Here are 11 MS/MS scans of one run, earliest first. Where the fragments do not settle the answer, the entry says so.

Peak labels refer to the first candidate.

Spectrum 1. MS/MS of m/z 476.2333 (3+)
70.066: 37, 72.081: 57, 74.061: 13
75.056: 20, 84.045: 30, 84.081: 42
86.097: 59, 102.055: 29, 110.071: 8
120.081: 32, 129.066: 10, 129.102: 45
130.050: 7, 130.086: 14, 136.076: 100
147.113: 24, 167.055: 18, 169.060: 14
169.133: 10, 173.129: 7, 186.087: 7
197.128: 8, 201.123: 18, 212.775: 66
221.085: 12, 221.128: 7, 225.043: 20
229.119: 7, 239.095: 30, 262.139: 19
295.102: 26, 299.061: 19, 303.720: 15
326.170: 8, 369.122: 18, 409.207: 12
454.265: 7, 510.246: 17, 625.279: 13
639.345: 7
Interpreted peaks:
- 70.07: immonium P
- 72.08: immonium V
- 74.06: y1++
- 84.05: immonium E-H2O
- 84.08: immonium K-NH3
- 102.06: immonium E
- 120.08: immonium F
- 129.10: y1-H2O+
- 130.09: y1-NH3+
- 136.08: immonium Y
- 147.11: y1+
- 169.06: b2-NH3+
- 169.13: int. PV-CO
- 186.09: b2+
- 197.13: int. PV
- 201.12: int. VE-CO
- 229.12: int. VE
- 262.14: y2+
- 326.17: int. PVE
- 409.21: y3+
- 454.27: int. KPVE
- 625.28: y5+
- 639.35: b6+
Best match: GQKPVEYDTFDK
Est. probability: 99%
Mass error: +0.3 ppm | Bonds covered: 6 of 11 | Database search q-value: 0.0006 | Neutral mass: 1425.678 Da | Stretches of unproven order: G1-Q2, K3-E6, D8-T9

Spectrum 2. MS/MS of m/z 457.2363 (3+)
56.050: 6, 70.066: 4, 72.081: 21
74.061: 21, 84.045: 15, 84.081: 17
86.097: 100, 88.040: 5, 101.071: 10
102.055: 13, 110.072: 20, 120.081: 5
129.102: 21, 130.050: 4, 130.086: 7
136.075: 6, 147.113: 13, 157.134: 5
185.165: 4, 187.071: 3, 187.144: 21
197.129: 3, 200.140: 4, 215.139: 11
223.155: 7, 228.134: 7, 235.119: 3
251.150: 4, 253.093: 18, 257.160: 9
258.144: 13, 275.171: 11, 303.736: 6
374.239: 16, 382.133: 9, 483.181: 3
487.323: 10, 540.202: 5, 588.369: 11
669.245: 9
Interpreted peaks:
- 72.08: immonium V
- 74.06: y1++
- 84.05: immonium E-H2O
- 84.08: immonium K-NH3
- 86.10: immonium L/I
- 88.04: a1+
- 101.07: immonium Q
- 102.06: immonium E
- 110.07: immonium H
- 129.10: y1-H2O+
- 130.09: y1-NH3+
- 147.11: y1+
- 187.07: int. GE
- 187.14: int. LT-CO
- 197.13: int. LT-H2O
- 200.14: int. VQ-CO
- 215.14: int. LT
- 228.13: int. VQ
- 253.09: b2+
- 257.16: y2-H2O+
- 258.14: y2-NH3+
- 275.17: y2+
- 374.24: y3+
- 382.13: b3+
- 483.18: b4+
- 487.32: y4+
- 540.20: b5+
- 588.37: y5+
- 669.25: b6+
Best match: DHETGELTLVQK
Est. probability: 99%
Mass error: -1.0 ppm | Bonds covered: 10 of 11 | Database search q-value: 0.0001 | Neutral mass: 1368.687 Da | Stretches of unproven order: D1-H2

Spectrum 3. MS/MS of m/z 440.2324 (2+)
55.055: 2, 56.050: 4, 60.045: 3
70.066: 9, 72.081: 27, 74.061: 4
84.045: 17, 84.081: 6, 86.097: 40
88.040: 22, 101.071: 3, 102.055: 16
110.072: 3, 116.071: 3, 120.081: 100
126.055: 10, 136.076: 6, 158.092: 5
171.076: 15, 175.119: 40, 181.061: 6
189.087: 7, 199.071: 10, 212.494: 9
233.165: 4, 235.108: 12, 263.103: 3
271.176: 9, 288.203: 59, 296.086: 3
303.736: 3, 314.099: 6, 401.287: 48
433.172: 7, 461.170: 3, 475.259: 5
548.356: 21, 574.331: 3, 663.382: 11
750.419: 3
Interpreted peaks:
- 60.05: immonium S
- 84.05: immonium E-H2O
- 86.10: immonium L/I
- 88.04: immonium D
- 102.06: a1+
- 120.08: immonium F
- 158.09: y1-NH3+
- 175.12: y1+
- 189.09: a2+
- 199.07: b2-H2O+
- 235.11: int. DF-CO
- 263.10: int. DF
- 271.18: y2-NH3+
- 288.20: y2+
- 314.10: b3-H2O+
- 401.29: y3+
- 461.17: b4-H2O+
- 548.36: y4+
- 663.38: y5+
- 750.42: y6+
Best match: ESDFILR
Est. probability: 99%
Mass error: +0.5 ppm | Bonds covered: 6 of 6 | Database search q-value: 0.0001 | Neutral mass: 878.450 Da | Stretches of unproven order: none

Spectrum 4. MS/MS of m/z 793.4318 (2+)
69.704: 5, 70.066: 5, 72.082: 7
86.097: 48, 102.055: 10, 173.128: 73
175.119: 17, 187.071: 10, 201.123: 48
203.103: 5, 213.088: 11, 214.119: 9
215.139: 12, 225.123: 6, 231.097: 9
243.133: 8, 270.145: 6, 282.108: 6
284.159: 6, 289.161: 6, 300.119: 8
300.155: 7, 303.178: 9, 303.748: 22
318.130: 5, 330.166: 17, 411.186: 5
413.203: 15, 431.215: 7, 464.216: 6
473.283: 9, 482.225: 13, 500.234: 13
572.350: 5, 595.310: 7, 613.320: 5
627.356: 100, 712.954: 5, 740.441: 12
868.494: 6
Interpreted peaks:
- 70.07: immonium P
- 86.10: immonium L/I
- 102.06: immonium E
- 173.13: a2+
- 175.12: y1+
- 201.12: b2+
- 203.10: int. ET-CO
- 213.09: int. ET-H2O
- 215.14: int. IE-CO
- 225.12: int. IE-H2O
- 231.10: int. ET
- 243.13: int. IE
- 300.12: int. ETS-H2O
- 303.18: y2+
- 318.13: int. ETS
- 330.17: b3+
- 413.20: b4-H2O+
- 431.22: b4+
- 500.23: b5-H2O+
- 613.32: b6-H2O+
- 627.36: y5+
- 740.44: y6+
- 868.49: y7+
Best match: SIETSLSQIPNLQR
Est. probability: 99%
Mass error: +1.2 ppm | Bonds covered: 8 of 13 | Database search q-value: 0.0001 | Neutral mass: 1584.849 Da | Stretches of unproven order: S1-I2, S5-S7, P10-L12

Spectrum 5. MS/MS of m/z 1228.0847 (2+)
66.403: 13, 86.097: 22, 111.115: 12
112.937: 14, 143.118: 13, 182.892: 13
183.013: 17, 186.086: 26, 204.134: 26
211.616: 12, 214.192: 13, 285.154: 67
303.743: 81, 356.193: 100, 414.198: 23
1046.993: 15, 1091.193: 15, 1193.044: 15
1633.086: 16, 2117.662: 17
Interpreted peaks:
- 86.10: immonium L/I
- 143.12: a2+
- 186.09: int. NA
- 204.13: y2+
- 285.15: b3+
- 356.19: b4+
- 414.20: int. NAID
Best match: AVNAIDYENTGTIEFLQDQEGK
Est. probability: 60%
Neutral mass: 2454.155 Da

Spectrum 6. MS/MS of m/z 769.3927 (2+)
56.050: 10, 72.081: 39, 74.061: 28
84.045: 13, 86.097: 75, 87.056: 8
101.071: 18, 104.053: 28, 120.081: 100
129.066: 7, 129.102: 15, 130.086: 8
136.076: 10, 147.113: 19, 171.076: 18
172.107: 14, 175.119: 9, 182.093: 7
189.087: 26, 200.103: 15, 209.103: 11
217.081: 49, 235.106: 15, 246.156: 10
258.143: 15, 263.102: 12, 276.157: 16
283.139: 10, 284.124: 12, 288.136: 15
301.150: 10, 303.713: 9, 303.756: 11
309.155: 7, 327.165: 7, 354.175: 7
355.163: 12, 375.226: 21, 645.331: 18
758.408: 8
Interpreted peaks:
- 72.08: immonium V
- 74.06: immonium T
- 84.05: immonium E-H2O
- 86.10: immonium L/I
- 87.06: immonium N
- 101.07: a1+
- 120.08: immonium F
- 172.11: a2+
- 175.12: y1+
- 182.09: b2-H2O+
- 200.10: b2+
- 246.16: y2+
- 283.14: b3-H2O+
- 284.12: b3-NH3+
- 301.15: b3+
- 354.18: b4-H2O+
- 355.16: b4-NH3+
- 645.33: y6+
- 758.41: y7+
Best match: QATAFNFLGNVEAR
Est. probability: 90%
Mass error: +1.5 ppm | Bonds covered: 6 of 13 | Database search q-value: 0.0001 | Neutral mass: 1536.771 Da | Stretches of unproven order: Q1-A2, A4-F7, G9-E12

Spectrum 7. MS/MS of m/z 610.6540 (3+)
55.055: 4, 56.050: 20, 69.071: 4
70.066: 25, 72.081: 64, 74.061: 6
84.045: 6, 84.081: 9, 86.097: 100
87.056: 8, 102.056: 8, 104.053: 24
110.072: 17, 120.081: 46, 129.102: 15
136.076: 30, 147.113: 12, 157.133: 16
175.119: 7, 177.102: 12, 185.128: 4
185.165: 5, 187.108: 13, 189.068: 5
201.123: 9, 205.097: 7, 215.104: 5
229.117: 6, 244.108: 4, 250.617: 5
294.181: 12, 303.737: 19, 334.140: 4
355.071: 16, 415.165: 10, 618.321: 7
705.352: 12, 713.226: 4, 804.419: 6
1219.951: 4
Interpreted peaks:
- 70.07: immonium P
- 72.08: immonium V
- 74.06: immonium T
- 84.05: immonium E-H2O
- 86.10: immonium L/I
- 87.06: immonium N
- 102.06: immonium E
- 104.05: immonium M
- 175.12: y1+
- 187.11: int. VS
- 201.12: b2+
- 229.12: int. DI
- 415.17: int. PAMD
- 618.32: y5+
- 705.35: y6+
- 804.42: y7+
Best match: VTNAPAMDILVSSNLER
Est. probability: 90%
Mass error: +2.7 ppm | Bonds covered: 5 of 16 | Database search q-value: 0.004 | Neutral mass: 1828.940 Da | Stretches of unproven order: V1-T2, N3-L10, S13-E16

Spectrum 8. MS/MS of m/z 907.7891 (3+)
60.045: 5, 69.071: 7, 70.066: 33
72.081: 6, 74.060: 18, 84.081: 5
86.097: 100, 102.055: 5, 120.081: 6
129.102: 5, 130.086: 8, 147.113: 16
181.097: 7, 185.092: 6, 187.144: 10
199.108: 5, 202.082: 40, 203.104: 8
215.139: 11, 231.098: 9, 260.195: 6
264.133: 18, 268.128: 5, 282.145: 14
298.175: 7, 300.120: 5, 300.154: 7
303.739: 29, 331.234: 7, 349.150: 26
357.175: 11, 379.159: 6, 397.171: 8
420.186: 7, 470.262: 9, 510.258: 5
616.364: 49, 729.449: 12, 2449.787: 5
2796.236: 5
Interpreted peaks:
- 60.05: a1+
- 70.07: immonium P
- 74.06: y1++
- 84.08: immonium K-NH3
- 86.10: immonium L/I
- 102.06: immonium E
- 120.08: immonium F
- 129.10: y1-H2O+
- 130.09: y1-NH3+
- 147.11: y1+
- 181.10: int. PT-H2O
- 185.09: int. PS
- 187.14: int. TI-CO
- 199.11: int. PT
- 202.08: b2+
- 203.10: int. TT
- 215.14: int. TI
- 231.10: int. TE
- 260.20: y2+
- 282.15: int. PTT-H2O
- 298.18: int. LPS
- 300.15: int. PTT
- 331.23: y3+
- 349.15: b3+
- 357.18: int. PSTA
- 420.19: b4+
- 470.26: int. PSTAI
- 616.36: y6+
- 729.45: y7+
Best match: SNFANGDLSIDPTTITESELPSTAIK
Est. probability: 90%
Mass error: +2.3 ppm | Bonds covered: 8 of 25 | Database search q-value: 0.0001 | Neutral mass: 2720.345 Da | Stretches of unproven order: S1-N2, N5-E19, P21-T23

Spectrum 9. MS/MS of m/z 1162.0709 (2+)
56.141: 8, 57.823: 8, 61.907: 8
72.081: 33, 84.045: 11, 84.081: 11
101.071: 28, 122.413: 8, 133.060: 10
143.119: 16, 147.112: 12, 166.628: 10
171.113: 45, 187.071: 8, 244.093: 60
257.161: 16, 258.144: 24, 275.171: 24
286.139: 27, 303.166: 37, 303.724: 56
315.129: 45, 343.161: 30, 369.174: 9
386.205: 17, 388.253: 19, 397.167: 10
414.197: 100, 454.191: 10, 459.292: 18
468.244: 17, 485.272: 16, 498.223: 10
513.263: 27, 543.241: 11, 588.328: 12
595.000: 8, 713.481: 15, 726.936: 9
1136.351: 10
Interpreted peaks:
- 72.08: immonium V
- 84.05: immonium E-H2O
- 84.08: immonium K-NH3
- 101.07: immonium Q
- 143.12: a2+
- 147.11: y1+
- 171.11: b2+
- 187.07: int. AD
- 244.09: int. DQ
- 257.16: y2-H2O+
- 258.14: a3+
- 275.17: y2+
- 286.14: b3+
- 315.13: int. ADQ
- 343.16: int. DQV
- 386.21: a4+
- 388.25: y3+
- 397.17: b4-NH3+
- 414.20: b4+
- 459.29: y4+
- 485.27: a5+
- 513.26: b5+
- 588.33: y5+
Best match: VADQVESYADTVAALSDEALQK
Est. probability: 90%
Mass error: +2.0 ppm | Bonds covered: 9 of 21 | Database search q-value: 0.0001 | Neutral mass: 2322.127 Da | Stretches of unproven order: V1-A2, E6-D17

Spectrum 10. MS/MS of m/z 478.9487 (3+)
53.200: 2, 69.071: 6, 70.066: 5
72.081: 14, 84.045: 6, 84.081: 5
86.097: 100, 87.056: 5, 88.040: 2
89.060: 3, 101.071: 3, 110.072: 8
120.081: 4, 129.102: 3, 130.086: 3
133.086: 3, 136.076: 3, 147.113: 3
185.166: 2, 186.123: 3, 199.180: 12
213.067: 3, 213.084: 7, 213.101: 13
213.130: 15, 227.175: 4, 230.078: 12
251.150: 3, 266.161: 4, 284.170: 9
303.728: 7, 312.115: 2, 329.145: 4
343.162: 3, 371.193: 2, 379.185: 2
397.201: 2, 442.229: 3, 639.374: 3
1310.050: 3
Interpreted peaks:
- 72.08: immonium V
- 84.05: immonium E-H2O
- 84.08: immonium K-NH3
- 86.10: immonium L/I
- 87.06: immonium N
- 88.04: immonium D
- 101.07: immonium Q
- 110.07: immonium H
- 129.10: y1-H2O+
- 130.09: y1-NH3+
- 147.11: y1+
- 199.18: a2+
- 227.18: b2+
- 230.08: int. DN
- 251.15: int. IH
- 266.16: y2-H2O+
- 284.17: y2+
- 329.15: int. DNV
- 343.16: int. LDN
- 371.19: int. LQE
- 442.23: int. LDNV
- 639.37: y5+
Best match: ILDNVLQELIHK
Est. probability: 90%
Mass error: +0.0 ppm | Bonds covered: 4 of 11 | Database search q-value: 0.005 | Neutral mass: 1433.824 Da | Stretches of unproven order: D3-Q7, E8-I10

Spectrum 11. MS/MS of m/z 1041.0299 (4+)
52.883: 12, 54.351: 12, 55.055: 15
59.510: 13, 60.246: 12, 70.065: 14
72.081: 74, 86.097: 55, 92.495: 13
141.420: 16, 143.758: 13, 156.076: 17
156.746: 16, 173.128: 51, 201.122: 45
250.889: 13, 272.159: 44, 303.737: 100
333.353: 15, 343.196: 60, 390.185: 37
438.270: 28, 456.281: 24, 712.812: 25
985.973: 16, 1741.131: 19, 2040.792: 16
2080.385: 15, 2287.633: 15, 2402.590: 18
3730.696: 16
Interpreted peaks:
- 70.07: immonium P
- 72.08: immonium V
- 86.10: immonium L/I
- 156.08: y1+
- 173.13: a2+
- 201.12: b2+
- 272.16: b3+
- 343.20: b4+
- 390.19: y3+
- 438.27: b5-H2O+
- 456.28: b5+
Best match: TVAAILENYQNEDGTVTVPEVLRPYLGGQETLQATPHH
Est. probability: 60%
Neutral mass: 4160.090 Da

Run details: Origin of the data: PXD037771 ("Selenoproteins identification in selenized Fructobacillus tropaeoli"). The sample was prepared from Fructobacillus tropaeoli. Cell-free extract separated by SEC (Superdex 200) with ICP-MS detection of Se; main peak collected, reduced (DTT), alkylated (iodoacetamide), trypsin digested on filter; nanoLC C18 90 min gradient, Q Exactive HF MS/MS. Sample details: strain: CRL 2034; material: cell-free extract; medium: MRSf; time: 24 h growth; extract: size-exclusion chromatography selenium peak fraction, trypsin digest. Proteolysis was carried out with trypsin. Which instrument and fragmentation? Q Exactive HF and HCD.